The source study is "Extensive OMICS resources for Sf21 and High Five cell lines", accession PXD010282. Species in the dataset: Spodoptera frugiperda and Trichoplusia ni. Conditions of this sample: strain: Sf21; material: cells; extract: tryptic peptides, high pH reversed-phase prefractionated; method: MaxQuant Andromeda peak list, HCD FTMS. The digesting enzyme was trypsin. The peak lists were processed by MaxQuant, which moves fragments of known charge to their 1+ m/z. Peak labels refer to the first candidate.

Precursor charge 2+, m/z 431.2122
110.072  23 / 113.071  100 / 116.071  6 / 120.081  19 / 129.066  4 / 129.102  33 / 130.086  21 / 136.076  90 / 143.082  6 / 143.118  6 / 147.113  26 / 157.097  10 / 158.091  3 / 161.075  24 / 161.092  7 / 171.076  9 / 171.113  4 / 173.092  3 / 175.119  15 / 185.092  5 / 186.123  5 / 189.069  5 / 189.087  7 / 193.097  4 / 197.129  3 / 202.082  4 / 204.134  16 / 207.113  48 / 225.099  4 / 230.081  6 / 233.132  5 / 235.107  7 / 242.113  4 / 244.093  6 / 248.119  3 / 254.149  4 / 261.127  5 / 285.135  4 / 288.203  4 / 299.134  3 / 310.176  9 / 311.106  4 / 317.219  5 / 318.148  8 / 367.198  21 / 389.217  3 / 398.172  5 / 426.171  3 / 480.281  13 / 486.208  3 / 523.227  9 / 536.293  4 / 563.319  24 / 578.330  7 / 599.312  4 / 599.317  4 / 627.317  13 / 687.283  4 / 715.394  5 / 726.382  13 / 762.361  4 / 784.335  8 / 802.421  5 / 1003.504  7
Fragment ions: 147.113 = y1+ +K, 310.176 = y2+ +Y, 367.198 = y3+ +G, 480.281 = y4+ +I, 627.317 = y5+ +M(+15.99), 235.107 = b2+ +AY, 129.102 = y1-H2O+, 130.086 = y1-NH3+, 563.319 = y5-CH4SO+, 726.382 = y6-CH4SO+, 318.148 = b3-CH4SO+, 207.113 = a2+, 136.076 = Y immonium
Top candidate: AYM(+15.99)IGYK
Assignment confidence: near certain, 99%
Elemental formula: C40H60N8O11S | Cleavages seen: 5 of 6 | Precursor neutral mass: 860.410 Da | Order not shown by the fragments: A1-Y2